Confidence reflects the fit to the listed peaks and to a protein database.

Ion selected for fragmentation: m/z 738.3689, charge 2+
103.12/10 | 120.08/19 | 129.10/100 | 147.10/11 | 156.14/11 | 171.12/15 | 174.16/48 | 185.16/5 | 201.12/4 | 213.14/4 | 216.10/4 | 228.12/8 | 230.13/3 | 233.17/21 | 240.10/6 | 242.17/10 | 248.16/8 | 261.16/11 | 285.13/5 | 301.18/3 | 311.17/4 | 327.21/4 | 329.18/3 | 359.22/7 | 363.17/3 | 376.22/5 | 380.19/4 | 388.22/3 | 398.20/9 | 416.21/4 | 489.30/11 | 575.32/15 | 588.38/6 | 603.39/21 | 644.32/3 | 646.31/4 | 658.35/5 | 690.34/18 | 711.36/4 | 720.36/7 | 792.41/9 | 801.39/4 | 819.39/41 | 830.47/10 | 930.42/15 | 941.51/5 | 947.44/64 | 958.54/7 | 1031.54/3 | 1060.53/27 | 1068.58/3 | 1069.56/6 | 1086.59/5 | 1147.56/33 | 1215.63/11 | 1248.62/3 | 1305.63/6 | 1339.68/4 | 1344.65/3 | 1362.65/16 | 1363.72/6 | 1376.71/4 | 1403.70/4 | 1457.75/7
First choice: IGGTSLQEDSEALR, 99%
Modified residues: none
Precursor mass error: -2.1 ppm
Matched intensity: 37%
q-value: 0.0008
Observed mass: 1474.723 Da
Order not shown by the fragments: G3-T4, S10-R14
Annotated peaks:
y5 575.32
y6 690.34
y7 819.39
y8 947.44
y9 1060.53
y10 1147.56
y12 1305.63
y13 1362.65
b2 171.12
b4 329.18
b5 416.21
y8-17 930.42
b4-18 311.17
b5-18 398.20
a5 388.22
int. GGT 216.10

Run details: Digest: trypsin.